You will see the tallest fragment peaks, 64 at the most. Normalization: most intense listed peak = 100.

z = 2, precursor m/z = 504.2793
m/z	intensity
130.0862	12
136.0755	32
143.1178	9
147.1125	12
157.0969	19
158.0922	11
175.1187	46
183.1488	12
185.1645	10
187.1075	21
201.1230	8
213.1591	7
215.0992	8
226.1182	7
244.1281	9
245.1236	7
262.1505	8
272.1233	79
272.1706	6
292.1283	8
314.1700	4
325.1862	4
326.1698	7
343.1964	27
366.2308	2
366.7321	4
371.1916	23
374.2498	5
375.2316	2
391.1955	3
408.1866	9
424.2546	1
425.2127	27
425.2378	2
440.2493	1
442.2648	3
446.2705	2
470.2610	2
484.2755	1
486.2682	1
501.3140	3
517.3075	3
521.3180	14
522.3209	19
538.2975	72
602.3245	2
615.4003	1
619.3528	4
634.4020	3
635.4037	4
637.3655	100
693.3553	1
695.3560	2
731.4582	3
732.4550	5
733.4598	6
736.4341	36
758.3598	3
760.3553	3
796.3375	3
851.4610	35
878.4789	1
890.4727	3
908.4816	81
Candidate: VGDVVIYSR
Match probability: 0.99
PTMs: none
Calculated monoisotopic mass: 1006.5447 Da
Explained intensity: 75%
Cleavages seen: 8 of 8
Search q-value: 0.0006
Neutral mass: 1006.544 Da
Residues the ladder does not order: none
Matched peaks:
imm Y: 136.0755
b2: 157.0969
y1-NH3: 158.0922
y1: 175.1187
VI-CO internal: 185.1645
VI internal: 213.1591
a3: 244.1281
y2-NH3: 245.1236
y2: 262.1505
b3: 272.1233
DVV internal: 314.1700
a4: 343.1964
b4: 371.1916
y3-NH3: 408.1866
y3: 425.2127
a5: 442.2648
b5: 470.2610
y4: 538.2975
y5-H2O: 619.3528
y5: 637.3655
y6: 736.4341
y7: 851.4610
y8-H2O: 890.4727
y8: 908.4816

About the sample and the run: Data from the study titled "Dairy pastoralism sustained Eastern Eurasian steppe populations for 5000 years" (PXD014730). Proteins were cut into peptides with trypsin. Instrument | Q Exactive.